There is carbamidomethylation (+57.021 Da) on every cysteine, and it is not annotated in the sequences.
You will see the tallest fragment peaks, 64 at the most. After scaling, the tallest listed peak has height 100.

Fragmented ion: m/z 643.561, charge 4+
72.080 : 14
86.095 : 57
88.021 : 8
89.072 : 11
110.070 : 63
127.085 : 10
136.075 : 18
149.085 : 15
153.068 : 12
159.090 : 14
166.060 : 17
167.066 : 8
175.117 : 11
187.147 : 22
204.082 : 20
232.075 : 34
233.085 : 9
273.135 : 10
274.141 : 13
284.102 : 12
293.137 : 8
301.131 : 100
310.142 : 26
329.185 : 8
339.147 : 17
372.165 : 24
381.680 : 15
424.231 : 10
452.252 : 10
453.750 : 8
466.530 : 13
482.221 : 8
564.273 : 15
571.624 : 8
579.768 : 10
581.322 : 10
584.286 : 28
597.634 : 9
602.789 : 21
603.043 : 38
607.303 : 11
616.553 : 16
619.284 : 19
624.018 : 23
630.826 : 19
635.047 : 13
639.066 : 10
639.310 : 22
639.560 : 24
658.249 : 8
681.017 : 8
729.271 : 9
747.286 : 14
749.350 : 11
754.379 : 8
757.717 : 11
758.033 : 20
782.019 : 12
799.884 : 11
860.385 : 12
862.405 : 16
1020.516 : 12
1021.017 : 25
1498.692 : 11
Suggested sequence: YHACGGTLLNSHWLVTAAHCFR
Estimated confidence: 99%
Formula: C114H167N35O30S2
Bonds covered: 12 of 21
Species: Equus caballus
Observed mass: 2570.215 Da
Ions assigned:
72.080  Imm-V
86.095  Imm-L/I
110.070  Imm-H
136.075  Imm-Y
159.090  Imm-W
175.117  y1
204.082  internal-AC-CO
232.075  internal-AC
273.135  a2
301.131  b2
310.142  y4^2
329.185  internal-GGTL
372.165  b3
482.221  y3
619.284  y4
630.826  y10^2
639.066  prec-H2O^4
639.310  prec-NH3^4
639.560  prec-NH3^4 isotope
729.271  b7-H2O
747.286  b7
749.350  b13^2
799.884  y13^2
860.385  b8
862.405  y7
1020.516  y18^2
1021.017  y18^2 isotope

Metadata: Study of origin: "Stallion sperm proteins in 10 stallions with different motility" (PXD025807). Sample source (organism): Equus caballus. The sample: material: spermatozoa; method: reversed-phase UHPLC, positive ESI, Q-TOF, auto MS/MS, label-free. Digestion enzyme: trypsin. Method used for fragmentation: CID.